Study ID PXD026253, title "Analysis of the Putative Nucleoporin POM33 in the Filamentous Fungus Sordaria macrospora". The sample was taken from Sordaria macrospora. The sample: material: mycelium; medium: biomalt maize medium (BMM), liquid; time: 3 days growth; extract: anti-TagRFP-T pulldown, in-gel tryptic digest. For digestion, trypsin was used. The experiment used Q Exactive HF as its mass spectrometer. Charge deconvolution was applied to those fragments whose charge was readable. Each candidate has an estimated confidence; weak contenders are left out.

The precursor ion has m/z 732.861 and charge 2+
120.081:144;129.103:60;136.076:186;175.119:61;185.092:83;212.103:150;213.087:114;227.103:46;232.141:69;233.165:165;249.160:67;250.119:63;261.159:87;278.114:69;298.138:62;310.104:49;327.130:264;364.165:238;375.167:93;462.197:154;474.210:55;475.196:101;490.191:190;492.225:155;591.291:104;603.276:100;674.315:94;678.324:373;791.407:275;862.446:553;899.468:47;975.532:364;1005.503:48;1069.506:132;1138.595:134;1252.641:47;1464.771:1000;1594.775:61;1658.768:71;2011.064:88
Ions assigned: [(364.165, "y3+"), (492.225, "y4+"), (591.291, "y5+"), (678.324, "y6+"), (791.407, "y7+"), (862.446, "y8+"), (975.532, "y9+"), (1138.595, "y10+"), (1252.641, "y11+"), (213.087, "b2+"), (327.130, "b3+"), (490.191, "b4+"), (603.276, "b5+"), (674.315, "b6+"), (129.103, "y1-H2O+"), (474.210, "y4-H2O+"), (475.196, "y4-NH3+"), (310.104, "b3-NH3+"), (185.092, "a2+"), (462.197, "a4+"), (212.103, "internal-PN"), (250.119, "internal-NY-CO"), (278.114, "internal-NY"), (375.167, "internal-PNY"), (136.076, "immonium Y")]
Hits:
1. DPNYLAISVQC[+57.0215]GK | firm
Molecular formula: C63H101N17O21S | Backbone bonds with an ion: 9 of 12 | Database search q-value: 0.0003 | From protein: Squalene synthase (SMACR_07413, A0A8S8ZKQ9) | Taxon: Sordaria macrospora | Neutral mass: 1463.707 Da